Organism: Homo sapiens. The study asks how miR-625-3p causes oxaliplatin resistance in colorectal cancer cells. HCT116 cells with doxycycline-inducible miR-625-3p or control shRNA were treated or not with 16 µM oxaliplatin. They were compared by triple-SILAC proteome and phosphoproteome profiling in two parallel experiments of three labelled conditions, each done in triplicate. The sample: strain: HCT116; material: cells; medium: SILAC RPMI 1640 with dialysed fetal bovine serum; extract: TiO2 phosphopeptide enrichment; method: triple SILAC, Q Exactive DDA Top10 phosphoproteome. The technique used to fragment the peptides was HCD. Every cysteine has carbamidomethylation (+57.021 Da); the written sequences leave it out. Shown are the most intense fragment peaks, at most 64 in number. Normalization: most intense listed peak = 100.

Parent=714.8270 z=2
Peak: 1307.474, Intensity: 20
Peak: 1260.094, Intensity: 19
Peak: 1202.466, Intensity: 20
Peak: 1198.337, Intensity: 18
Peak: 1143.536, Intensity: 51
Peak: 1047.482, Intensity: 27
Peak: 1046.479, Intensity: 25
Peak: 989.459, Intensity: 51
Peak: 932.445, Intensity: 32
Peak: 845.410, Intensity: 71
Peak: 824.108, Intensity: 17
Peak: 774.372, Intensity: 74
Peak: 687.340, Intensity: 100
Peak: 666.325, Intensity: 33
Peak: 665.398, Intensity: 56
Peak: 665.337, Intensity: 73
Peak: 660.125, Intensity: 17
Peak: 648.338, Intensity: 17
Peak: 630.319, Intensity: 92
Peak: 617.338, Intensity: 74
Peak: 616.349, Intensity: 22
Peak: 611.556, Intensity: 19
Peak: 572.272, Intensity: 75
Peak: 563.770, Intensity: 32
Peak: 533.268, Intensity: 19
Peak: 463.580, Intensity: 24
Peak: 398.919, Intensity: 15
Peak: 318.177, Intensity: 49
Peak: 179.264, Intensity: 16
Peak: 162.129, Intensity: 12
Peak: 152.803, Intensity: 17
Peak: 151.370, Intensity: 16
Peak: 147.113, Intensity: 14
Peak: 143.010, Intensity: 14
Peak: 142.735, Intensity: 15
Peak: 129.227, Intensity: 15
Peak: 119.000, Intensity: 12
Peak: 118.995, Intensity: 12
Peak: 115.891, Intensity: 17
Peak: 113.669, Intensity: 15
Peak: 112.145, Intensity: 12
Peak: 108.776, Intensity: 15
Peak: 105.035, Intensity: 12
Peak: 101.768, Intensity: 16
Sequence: GGGGGPGGSASGPGGTGGGK
Probability: 99%
Mods: none
Theoretical neutral mass: 1427.6389 Da
Matched intensity: 50%
Cleavages seen: 11 of 19
Source protein: Glycogen synthase kinase-3 alpha (GSK3A, P49840)
Protein's organism: Homo sapiens
Residues whose order the peaks leave open: G14-T16
Peaks accounted for: 147.113 (y1 +K) | 318.177 (y4 +GGG) | 533.268 (y7 +GGT) | 630.319 (y8 +P) | 687.340 (y9 +G) | 774.372 (y10 +S) | 845.410 (y11 +A) | 932.445 (y12 +S) | 989.459 (y13 +G) | 1046.479 (y14 +G) | 1143.536 (y15 +P) | 572.272 (y15++) | 1047.482 (y14 M+1)